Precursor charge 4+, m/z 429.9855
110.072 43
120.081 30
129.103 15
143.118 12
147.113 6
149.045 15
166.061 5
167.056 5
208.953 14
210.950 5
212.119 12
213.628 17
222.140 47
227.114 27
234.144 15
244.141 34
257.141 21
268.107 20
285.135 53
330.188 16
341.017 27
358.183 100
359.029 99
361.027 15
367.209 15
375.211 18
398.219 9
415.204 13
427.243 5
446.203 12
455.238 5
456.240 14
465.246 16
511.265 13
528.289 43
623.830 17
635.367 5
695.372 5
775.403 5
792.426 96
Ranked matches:
* SRNIGIFHPSFNLSK 0.99
Mods: none; Error: +1.3 ppm; Matched intensity: 63%; Bond coverage: 9 of 14; Organism: Homo sapiens; Measured neutral mass: 1715.913 Da; Stretches of unproven order: S1-R2, I6-F7, S10-L13
Peaks accounted for:
ion	m/z
b3	358.183
y7	792.426
internal FH	285.135
immonium H	110.072
b5	528.289
b2	244.141
immonium F	120.081
b2-NH3	227.114
internal FH-CO	257.141
y11^2	623.830
a3	330.188
y8^2	465.246
y1-H2O	129.103
y2	234.144
y8-H2O^2	456.240
b5-NH3	511.265
internal PSFN	446.203
internal IFH	398.219
y1	147.113
internal GIFH	455.238
y6	695.372
y7-NH3	775.403

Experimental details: The sample was prepared from Homo sapiens. Protein digestion was performed with trypsin. How were the ions fragmented? By HCD.